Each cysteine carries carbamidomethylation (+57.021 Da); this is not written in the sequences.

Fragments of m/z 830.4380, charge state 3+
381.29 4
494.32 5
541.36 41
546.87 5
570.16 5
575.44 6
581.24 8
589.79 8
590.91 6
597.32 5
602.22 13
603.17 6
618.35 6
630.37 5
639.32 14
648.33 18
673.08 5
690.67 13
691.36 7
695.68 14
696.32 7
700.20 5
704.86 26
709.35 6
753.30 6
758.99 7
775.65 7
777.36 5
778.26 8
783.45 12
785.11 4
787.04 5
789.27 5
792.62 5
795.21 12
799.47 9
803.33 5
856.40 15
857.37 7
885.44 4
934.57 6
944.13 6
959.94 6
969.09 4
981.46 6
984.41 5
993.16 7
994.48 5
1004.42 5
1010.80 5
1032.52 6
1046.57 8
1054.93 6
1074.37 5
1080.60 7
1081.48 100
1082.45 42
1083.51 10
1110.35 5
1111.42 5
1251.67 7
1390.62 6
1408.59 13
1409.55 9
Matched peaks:
- 381.29: y3 +SLR[Label:13C(6)]
- 494.32: y4 +I
- 581.24: y5 +S
- 709.35: y6 +Q
- 856.40: y7 +F
- 984.41: y8 +Q
- 1081.48: y9 +P
- 541.36: y9++
- 1251.67: y11 +GL
- 690.67: y13++ +GA
- 1110.35: b11
- 648.33: b14++ +GAG
- 1408.59: b15 +L
- 704.86: b15++
- 753.30: b16++ +P
- 1054.93: b21++
- 691.36: y6-H2O
- 639.32: b14-H2O++
- 1390.62: b15-H2O
- 695.68: b15-H2O++
- 857.37: y7 M+1
- 1082.45: y9 M+1
- 1409.55: b15 M+1
Potential peptides: {"EGPM[Oxidation]IHSGSVVGAGLPQFQSISLR[Label:13C(6)]": "90%"}
Mods: oxidation on M4 and a heavy SILAC label on R24
Molecular formula: C102[13C]6H175N31O34S
Calculated mass: 2488.2840 Da
Precursor mass error: +3.3 ppm
Intensity explained: 59%
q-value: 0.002
Protein's organism: Homo sapiens
Order taken from the database: E1-V11, G12-A13, S22-R24

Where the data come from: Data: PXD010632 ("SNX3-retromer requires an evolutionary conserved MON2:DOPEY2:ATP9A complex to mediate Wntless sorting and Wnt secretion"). The sample was prepared from Homo sapiens. The protein sample was treated with trypsin for digestion. The spectra come from LTQ Orbitrap Velos, and fragmentation was by CID. Low-resolution MS/MS; allow 0.5 m/z on fragment masses.